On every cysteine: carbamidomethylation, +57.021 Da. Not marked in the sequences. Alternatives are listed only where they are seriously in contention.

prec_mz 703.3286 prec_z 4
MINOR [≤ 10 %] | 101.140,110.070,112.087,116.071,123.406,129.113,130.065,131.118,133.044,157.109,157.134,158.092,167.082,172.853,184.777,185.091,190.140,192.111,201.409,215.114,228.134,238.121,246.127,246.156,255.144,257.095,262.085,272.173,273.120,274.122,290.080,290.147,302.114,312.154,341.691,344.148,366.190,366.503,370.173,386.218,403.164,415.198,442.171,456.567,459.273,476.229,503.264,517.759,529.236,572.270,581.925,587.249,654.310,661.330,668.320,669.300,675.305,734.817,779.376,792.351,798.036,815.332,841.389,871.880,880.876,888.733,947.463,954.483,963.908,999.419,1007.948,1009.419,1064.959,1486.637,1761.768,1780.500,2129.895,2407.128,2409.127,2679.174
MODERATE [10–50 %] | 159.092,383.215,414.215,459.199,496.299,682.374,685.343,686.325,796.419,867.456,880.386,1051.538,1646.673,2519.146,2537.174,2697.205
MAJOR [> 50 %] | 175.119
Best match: ICEGSEDKERPDQTNPSANWLHAR, 99%
Mass error: +0.5 ppm | Share of listed intensity explained: 67% | Cleavages seen: 12 of 23 | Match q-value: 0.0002 | Neutral mass: 2809.285 Da | Stretches of unproven order: G4-N15
Identified fragments: imm. H = 110.070, imm. R-NH3 = 112.087, imm. R = 129.113, imm. C(cam) = 133.044, y1-H2O = 157.109, y1-NH3 = 158.092, imm. W = 159.092, PS-H2O internal = 167.082, y1 = 175.119, PS internal = 185.091, y3 2+ = 192.111, y5 3+ = 228.134, a2 = 246.127, y2 = 246.156, CE-CO internal = 262.085, SAN internal = 273.120, b2 = 274.122, CE internal = 290.080, y5 2+ = 341.691, y3-NH3 = 366.190, NPSA internal = 370.173, y3 = 383.215, b3 = 403.164, NWL internal = 414.215, b4-H2O = 442.171, SANW internal = 459.199, y4 = 496.299, y9-NH3 2+ = 517.759, b15 3+ = 587.249, y5 = 682.374, y6 = 796.419, y7 = 867.456, b15 2+ = 880.386, y8 = 954.483, b17-NH3 2+ = 963.908, b18-NH3 2+ = 999.419, b18 2+ = 1007.948, y9 = 1051.538, b19 2+ = 1064.959, y22-H2O = 2519.146, y22 = 2537.174, y23-H2O = 2679.174, y23 = 2697.205

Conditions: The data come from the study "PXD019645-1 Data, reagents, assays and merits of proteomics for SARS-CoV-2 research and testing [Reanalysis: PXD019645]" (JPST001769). The protease here was trypsin. Acquisition was done on Orbitrap Fusion Lumos.